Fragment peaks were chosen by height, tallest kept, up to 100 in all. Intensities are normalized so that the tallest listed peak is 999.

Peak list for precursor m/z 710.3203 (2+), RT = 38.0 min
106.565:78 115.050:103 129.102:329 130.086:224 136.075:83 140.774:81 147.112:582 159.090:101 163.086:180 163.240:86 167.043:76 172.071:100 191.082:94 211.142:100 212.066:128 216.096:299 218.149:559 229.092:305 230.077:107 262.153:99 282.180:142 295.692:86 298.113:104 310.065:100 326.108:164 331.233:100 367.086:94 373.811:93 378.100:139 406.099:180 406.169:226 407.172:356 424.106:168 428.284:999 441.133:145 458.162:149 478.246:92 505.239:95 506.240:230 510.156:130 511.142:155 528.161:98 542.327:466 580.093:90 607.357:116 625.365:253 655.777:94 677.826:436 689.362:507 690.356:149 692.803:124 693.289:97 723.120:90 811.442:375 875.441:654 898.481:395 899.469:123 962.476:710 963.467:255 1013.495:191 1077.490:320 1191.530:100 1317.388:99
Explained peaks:
m/z 147.112: y1
m/z 218.149: y2
m/z 331.233: y3
m/z 428.284: y4
m/z 542.327: y5
m/z 689.362: y6
m/z 875.441: y7
m/z 962.476: y8
m/z 1077.490: y9
m/z 1191.530: y10
m/z 115.050: b2
m/z 229.092: b3
m/z 458.162: b5
m/z 129.102: y1-H2O
m/z 130.086: y1-NH3
m/z 625.365: y6-CH4SO
m/z 811.442: y7-CH4SO
m/z 1013.495: y9-CH4SO
m/z 212.066: b3-NH3
m/z 326.108: b4-NH3
m/z 441.133: b5-NH3
m/z 528.161: b6-NH3
m/z 172.071: int GN
m/z 211.142: int PL
m/z 230.077: int ND
m/z 282.180: int PLA
m/z 159.090: Imm-W
Ranking:
* GGNNDSWM[Oxidation]NPLAK	99%
Mods: oxidation on M8 | Calculated mass: 1418.6249 Da | Error: +0.8 ppm | Share of listed intensity explained: 60% | Backbone bonds with an ion: 11 of 12 | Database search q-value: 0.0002 | Protein match: Trinucleotide repeat-containing gene 6B protein (TNRC6B, Q9UPQ9) | Protein positions: 1052-1064 | Protein's organism: Homo sapiens | Residues the ladder does not order: none

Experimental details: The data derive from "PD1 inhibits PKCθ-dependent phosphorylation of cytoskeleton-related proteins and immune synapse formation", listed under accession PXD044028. Sample from Homo sapiens. The sample: material: primary CD4 T cells; extract: anti-PKCθ immunoprecipitation. Protease used: trypsin.